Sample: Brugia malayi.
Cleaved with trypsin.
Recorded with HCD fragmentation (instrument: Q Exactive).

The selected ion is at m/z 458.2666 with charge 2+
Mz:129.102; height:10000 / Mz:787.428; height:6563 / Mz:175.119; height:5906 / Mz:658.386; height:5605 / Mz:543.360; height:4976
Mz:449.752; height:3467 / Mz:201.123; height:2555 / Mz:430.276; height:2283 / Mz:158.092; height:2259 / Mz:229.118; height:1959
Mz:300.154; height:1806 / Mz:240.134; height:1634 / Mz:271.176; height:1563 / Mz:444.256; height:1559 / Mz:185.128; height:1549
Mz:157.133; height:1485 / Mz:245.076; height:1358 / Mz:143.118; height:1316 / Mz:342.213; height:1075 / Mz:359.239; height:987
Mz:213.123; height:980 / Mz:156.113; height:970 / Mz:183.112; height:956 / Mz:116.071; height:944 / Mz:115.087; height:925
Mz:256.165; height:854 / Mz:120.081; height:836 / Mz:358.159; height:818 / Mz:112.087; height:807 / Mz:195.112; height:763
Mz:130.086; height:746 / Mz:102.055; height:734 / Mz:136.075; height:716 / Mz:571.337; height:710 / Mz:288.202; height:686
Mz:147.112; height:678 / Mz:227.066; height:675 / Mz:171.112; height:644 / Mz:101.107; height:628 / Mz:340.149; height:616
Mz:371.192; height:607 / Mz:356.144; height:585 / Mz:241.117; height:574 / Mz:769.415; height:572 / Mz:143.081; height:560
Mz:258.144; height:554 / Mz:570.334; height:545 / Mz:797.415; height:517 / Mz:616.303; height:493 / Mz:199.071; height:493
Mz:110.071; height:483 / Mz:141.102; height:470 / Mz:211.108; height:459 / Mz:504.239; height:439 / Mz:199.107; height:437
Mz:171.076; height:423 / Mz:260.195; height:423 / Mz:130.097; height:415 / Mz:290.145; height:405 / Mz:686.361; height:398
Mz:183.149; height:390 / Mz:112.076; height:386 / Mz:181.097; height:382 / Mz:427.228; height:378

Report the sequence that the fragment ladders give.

Precursor m/z = 458.2666, charge = 2+, neutral mass = 914.519 Da.

y-ion series, C-terminus onward, starting at 19.018 (water plus a proton):
y1 175.119: +156.101 = R
y2 288.202: +113.083 = L/I
y3 359.239: +71.037 = A
y4 430.276: +71.037 = A
y5 543.360: +113.084 = L/I
y6 658.386: +115.026 = D
y7 787.428: +129.042 = E
From the final y ion to the full peptide (MH+): 128.10 = K

matched_peptide = KEDLAALR; calculated_mass = 914.519 Da. Caveat: nothing in these steps tells L from I.

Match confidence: confident, 99%
Assignments: a1 = 101.11, imm E = 102.06, imm R-NH3 = 112.09, internal AA-CO = 115.09, internal AA = 143.08, internal LA-CO = 157.13, y1-NH3 = 158.09, y1 = 175.12, internal LA = 185.13, internal DL-CO = 201.12, internal ED-H2O = 227.07, internal DL = 229.12, b2-H2O = 240.13, b2-NH3 = 241.12, internal ED = 245.08, internal LAA = 256.17, b2 = 258.14, y2-NH3 = 271.18, y2 = 288.20, internal DLA = 300.15, internal EDL-H2O = 340.15, y3-NH3 = 342.21, b3-NH3 = 356.14, internal EDL = 358.16, y3 = 359.24, internal DLAA = 371.19, y4 = 430.28, p-NH3^2 = 449.75, y5 = 543.36, y6 = 658.39, y7-H2O = 769.42, y7 = 787.43